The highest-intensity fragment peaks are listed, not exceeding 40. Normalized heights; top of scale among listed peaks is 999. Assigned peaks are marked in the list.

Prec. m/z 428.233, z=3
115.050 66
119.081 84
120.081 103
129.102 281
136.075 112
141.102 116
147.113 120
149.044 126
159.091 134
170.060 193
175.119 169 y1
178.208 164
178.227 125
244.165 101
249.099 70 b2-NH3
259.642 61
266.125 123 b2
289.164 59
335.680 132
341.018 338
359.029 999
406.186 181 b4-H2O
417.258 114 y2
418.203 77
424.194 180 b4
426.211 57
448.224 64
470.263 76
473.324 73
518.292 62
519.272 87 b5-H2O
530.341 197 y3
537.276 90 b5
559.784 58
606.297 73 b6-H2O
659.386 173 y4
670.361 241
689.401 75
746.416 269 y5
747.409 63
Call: HQASISELK[GG]R (confident)
Modifications: a diglycine remnant of ubiquitin on K9; Formula: C53H91N19O18; Theoretical neutral mass: 1281.6789 Da; Explained intensity: 29%; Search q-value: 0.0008; Residues the ladder does not order: H1-Q2, A3-S4

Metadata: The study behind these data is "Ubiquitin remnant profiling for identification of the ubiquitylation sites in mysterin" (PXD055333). The biological material was derived from Homo sapiens. Proteolysis was carried out with trypsin. Acquired on Orbitrap Fusion Lumos with HCD.